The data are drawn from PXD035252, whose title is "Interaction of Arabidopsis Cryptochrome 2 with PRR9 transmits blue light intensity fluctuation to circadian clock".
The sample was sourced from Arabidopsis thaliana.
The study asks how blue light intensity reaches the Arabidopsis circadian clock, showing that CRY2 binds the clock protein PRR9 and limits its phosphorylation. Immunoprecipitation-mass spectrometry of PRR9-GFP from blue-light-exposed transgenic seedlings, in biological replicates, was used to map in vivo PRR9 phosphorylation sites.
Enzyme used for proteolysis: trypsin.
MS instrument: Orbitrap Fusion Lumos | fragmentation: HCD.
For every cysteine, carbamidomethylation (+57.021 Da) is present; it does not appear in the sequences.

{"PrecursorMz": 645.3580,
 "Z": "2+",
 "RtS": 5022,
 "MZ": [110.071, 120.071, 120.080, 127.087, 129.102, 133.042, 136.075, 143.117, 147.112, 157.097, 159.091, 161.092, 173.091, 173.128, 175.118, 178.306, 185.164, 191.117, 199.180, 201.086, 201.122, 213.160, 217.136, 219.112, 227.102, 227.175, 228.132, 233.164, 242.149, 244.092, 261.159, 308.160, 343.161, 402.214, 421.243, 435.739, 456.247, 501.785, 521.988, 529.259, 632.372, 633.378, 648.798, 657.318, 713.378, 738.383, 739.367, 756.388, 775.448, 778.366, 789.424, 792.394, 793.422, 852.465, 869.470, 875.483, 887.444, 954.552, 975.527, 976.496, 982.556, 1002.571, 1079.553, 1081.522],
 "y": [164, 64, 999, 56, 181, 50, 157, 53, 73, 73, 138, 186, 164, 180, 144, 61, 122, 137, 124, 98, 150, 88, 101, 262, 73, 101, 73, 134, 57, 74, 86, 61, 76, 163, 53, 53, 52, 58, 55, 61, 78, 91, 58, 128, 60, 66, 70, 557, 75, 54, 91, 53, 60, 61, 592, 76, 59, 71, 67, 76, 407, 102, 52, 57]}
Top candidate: GVEKDQVLLFAA
Chance of being right: 99%
Runners-up: n/a
Formula: C59H96N14O18; Theoretical neutral mass: 1288.7027 Da; Precursor mass error: -1.0 ppm; Intensity explained: 59%; Backbone bonds with an ion: 7 of 11; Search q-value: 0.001; Observed mass: 1288.701 Da
Annotated peaks:
* 120.080 = imm. F
* 129.102 = a2
* 157.097 = b2
* 161.092 = y2
* 185.164 = internal-VL-CO
* 191.117 = internal-FA-CO
* 199.180 = internal-LL-CO
* 213.160 = internal-VL
* 219.112 = internal-FA
* 227.175 = internal-LL
* 228.132 = internal-QV
* 233.164 = internal-LF-CO
* 244.092 = internal-DQ
* 261.159 = internal-LF
* 308.160 = y3
* 343.161 = internal-DQV
* 421.243 = y4
* 456.247 = internal-DQVL
* 529.259 = b5
* 657.318 = b6
* 738.383 = b7-H2O
* 739.367 = b7-NH3
* 756.388 = b7
* 869.470 = b8
* 982.556 = b9